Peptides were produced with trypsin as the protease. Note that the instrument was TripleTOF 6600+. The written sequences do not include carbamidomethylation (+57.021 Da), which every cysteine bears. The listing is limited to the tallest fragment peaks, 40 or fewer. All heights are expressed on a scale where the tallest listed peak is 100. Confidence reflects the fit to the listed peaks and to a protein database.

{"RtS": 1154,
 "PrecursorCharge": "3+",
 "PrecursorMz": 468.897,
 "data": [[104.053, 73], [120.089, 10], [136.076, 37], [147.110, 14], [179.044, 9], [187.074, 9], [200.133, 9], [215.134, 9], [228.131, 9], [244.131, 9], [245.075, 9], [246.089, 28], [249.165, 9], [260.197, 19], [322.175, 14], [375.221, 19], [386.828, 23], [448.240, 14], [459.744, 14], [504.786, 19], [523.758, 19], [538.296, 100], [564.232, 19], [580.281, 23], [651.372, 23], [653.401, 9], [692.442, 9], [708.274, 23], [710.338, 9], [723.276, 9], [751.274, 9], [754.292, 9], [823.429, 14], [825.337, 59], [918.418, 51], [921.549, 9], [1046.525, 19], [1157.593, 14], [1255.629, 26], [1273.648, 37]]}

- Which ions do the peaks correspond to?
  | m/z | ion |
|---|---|
| 104.053 | immonium M |
| 246.089 | b2 |
| 523.758 | y9++ |
| 564.232 | y4 |
| 708.274 | y6 |
| 918.418 | y8 |
| 1046.525 | y9 |
| 1255.629 | y11-H2O |
| 1273.648 | y11 |

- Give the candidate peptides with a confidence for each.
  MNLKPLGSTFHC
ID confidence: near certain, 99%

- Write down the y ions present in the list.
  y4, y6, y8, y9 and y11.